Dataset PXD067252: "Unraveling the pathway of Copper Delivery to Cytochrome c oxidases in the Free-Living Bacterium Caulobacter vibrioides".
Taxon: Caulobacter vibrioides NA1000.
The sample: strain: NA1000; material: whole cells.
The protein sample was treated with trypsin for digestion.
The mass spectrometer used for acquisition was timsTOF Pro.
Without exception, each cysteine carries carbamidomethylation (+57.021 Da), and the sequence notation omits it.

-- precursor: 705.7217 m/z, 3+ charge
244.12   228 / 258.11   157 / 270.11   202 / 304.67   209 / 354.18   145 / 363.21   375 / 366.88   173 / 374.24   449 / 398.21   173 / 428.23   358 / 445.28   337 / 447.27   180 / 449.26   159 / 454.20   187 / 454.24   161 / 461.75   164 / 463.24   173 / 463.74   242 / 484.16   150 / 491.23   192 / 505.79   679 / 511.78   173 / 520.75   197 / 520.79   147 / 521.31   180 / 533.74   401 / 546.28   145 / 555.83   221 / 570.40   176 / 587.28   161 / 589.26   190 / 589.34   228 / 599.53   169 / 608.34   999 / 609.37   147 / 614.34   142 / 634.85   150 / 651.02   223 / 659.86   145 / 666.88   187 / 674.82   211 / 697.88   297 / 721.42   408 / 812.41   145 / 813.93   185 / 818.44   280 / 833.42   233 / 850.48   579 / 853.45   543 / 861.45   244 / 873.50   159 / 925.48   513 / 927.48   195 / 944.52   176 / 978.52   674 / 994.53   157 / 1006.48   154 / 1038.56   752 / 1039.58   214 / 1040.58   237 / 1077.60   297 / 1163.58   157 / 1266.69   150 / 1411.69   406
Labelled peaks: 374.24 = y(3), 445.28 = y(4), 608.34 = y(5), 304.67 = y(5) 2+, 721.42 = y(6), 978.52 = y(8), 1077.60 = y(9), 944.52 = y(16) 2+, 363.21 = b(6) 2+, 925.48 = b(8), 463.24 = b(8) 2+, 1038.56 = b(9), 1266.69 = b(11), 697.88 = b(12) 2+, 454.24 = b(8)-H2O 2+
Call: LNNNRIEALVEQLYAINK
P(correct): 0.99
Not ruled out: none found
Explained intensity: 35%
Bond coverage: 10 of 17
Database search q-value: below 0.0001
From protein: RNA polymerase sigma factor RpoD (rpoD, P52324)
Position in protein: 301-318
Protein's organism: Caulobacter vibrioides
Residues whose order the peaks leave open: L1-N2, N3-I6, E7-A8, I16-K18